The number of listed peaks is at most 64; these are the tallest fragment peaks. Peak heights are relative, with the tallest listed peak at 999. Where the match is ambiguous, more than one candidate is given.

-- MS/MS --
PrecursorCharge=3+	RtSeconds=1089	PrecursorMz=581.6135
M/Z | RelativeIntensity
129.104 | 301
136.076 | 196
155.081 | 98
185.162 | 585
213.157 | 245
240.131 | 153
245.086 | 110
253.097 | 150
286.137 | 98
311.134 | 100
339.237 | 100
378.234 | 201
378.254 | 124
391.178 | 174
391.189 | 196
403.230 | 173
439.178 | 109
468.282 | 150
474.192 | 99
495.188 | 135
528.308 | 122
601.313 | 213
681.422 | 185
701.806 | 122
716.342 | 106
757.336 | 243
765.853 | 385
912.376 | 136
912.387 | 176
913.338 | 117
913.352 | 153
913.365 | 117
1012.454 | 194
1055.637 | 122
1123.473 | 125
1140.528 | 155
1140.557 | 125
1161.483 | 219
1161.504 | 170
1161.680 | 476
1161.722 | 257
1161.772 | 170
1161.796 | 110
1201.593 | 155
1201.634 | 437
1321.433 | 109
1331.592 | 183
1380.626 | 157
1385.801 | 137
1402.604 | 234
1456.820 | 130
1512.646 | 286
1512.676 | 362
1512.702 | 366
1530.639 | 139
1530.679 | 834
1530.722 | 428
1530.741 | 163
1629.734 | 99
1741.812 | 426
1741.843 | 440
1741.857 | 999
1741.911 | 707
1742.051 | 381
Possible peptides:
#1 LVQAEYWHDPIKED | very strong
Molecular formula: C80H115N19O25
Mass error: -7.2 ppm
Backbone bonds with an ion: 7 of 13
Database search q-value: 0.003
Protein: Palmitoyl-protein thioesterase 1 (PPT1, P50897)
Residues: 180-193
Protein's organism: Homo sapiens
Observed mass: 1741.819 Da
Matched peaks:
  391.178 y(3)
  601.313 y(5)
  716.342 y(6)
  1331.592 y(10)
  1402.604 y(11)
  701.806 y(11)^2+
  1530.679 y(12)
  765.853 y(12)^2+
  1629.734 y(13)
  213.157 b(2)
  1512.676 y(12)-H2O
  757.336 y(12)-NH3^2+
  185.162 a(2)
  339.237 PIK internal
  136.076 Y immonium

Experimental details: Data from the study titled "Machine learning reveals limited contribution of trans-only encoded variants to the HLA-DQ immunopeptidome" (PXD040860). Species sampled: Homo sapiens. The sample: run type: fraction series; material: HLA-homozygous B lymphoblastoid cells; medium: RPMI with 15% fetal bovine serum and sodium pyruvate; extract: HLA-DQ-bound peptides (SPVL3 antibody affinity eluate); fraction: RP-HPLC fraction 20. The peptides went into the measurement without being digested by a protease. Measurements were performed with TripleTOF 5600 as the instrument.